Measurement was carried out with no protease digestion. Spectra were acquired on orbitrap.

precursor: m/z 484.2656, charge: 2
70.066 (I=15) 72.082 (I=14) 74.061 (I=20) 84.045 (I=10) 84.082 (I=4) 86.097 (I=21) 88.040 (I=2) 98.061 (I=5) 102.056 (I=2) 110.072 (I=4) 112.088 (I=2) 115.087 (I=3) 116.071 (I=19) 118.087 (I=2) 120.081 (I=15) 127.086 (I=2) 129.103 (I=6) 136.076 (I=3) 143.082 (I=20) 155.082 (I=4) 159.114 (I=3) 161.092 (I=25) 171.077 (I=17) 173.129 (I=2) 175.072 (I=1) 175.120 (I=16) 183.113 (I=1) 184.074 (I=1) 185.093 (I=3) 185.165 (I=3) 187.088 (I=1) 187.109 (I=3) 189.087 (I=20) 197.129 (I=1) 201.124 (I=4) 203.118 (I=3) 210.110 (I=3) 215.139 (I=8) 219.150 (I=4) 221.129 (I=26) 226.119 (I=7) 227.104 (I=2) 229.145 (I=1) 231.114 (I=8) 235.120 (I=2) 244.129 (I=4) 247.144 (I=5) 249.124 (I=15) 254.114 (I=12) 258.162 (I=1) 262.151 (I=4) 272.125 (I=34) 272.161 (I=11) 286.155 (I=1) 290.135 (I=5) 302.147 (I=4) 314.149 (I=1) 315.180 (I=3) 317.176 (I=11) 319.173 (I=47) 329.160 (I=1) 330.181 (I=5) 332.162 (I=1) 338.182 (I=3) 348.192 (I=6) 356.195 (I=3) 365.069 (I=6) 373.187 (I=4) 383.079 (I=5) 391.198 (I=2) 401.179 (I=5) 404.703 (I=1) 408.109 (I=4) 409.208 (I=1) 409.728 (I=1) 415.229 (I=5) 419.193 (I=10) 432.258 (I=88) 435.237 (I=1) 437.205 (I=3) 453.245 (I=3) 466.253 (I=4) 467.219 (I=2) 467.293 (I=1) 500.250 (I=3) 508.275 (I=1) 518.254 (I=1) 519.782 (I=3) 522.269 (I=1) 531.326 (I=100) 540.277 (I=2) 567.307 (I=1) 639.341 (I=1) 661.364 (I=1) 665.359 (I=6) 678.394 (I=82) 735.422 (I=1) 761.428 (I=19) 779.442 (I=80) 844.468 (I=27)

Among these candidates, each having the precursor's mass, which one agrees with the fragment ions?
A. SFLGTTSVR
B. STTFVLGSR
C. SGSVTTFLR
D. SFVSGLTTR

B. A count of matched b and y ions gives 2 for A, 10 for B, 1 for C and 1 for D.

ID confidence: 0.99
Ions assigned: 72.082: V immonium; 74.061: T immonium; 86.097: L/I immonium; 112.088: R-NH3 immonium; 120.081: F immonium; 161.092: a2; 171.077: b2-H2O; 175.120: y1; 189.087: b2; 219.150: internal-FV-CO; 221.129: internal-TF-CO; 231.114: internal-TF-H2O; 247.144: internal-FV; 249.124: internal-TF; 262.151: y2; 272.125: b3-H2O; 290.135: b3; 302.147: y3-NH3; 319.173: y3; 330.181: internal-TFV-H2O; 348.192: internal-TFV; 409.208: a4; 415.229: y4-NH3; 419.193: b4-H2O; 432.258: y4; 437.205: b4; 531.326: y5; 661.364: y6-NH3; 678.394: y6; 761.428: y7-H2O; 779.442: y7